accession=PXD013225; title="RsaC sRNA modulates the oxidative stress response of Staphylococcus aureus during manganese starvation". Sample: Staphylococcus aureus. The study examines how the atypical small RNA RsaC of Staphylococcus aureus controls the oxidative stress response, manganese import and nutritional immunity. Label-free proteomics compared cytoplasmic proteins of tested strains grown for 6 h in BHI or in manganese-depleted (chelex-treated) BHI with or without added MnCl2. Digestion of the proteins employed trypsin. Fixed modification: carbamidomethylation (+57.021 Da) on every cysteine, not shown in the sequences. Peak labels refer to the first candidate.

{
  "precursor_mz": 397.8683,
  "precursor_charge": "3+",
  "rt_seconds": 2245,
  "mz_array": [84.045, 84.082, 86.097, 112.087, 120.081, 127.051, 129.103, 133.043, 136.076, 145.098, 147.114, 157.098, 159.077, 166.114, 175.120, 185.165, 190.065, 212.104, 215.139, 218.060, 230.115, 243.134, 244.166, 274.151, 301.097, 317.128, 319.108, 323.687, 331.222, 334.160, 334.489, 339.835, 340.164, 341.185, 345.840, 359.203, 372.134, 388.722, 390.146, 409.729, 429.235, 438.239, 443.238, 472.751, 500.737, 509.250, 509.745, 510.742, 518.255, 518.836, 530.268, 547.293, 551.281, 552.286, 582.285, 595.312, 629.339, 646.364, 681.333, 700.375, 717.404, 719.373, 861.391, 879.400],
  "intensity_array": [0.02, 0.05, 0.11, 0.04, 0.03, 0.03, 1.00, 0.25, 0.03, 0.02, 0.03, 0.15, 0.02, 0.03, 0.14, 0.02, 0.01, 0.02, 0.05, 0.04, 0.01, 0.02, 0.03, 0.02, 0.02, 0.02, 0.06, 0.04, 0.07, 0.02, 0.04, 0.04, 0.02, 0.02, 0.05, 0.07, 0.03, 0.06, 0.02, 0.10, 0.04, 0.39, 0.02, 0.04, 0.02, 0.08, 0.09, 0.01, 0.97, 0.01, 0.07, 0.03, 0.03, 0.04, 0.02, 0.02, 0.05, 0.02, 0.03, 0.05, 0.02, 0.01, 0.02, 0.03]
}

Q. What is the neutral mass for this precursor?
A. Neutral mass: 1190.583 Da; formula: (m/z − 1.00728) × 3.

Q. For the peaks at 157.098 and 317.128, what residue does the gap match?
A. They sit 160.030 apart, and that matches cysteine (C) with carbamidomethylation (residue mass 160.031).

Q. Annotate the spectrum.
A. 175.120 (y1); 331.222 (y2); 166.114 (y2(2+)); 547.293 (y4); 274.151 (y4(2+)); 646.364 (y5); 323.687 (y5(2+)); 717.404 (y6); 359.203 (y6(2+)); 409.729 (y7(2+)); 438.239 (y8(2+)); 518.255 (y9(2+)); 345.840 (y9(3+)); 157.098 (b2); 317.128 (b3); 509.250 (b10(2+)); 443.238 (y3-17); 530.268 (y4-17); 629.339 (y5-17); 700.375 (y6-17); 429.235 (y8-18(2+)); 509.745 (y9-17(2+)); 500.737 (b10-17(2+)); 129.103 (a2); 159.077 (int(GT)); 190.065 (int(CG-28)); 212.104 (int(GTA-18)); 218.060 (int(CG)); 230.115 (int(GTA)); 301.097 (int(CGT-18)); 319.108 (int(CGT)); 390.146 (int(CGTA)); 84.045 (Imm-E-18); 112.087 (Imm-R-17); 133.043 (Imm-C(cam))

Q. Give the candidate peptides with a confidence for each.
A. GVCGTAVSERR
How sure: 0.99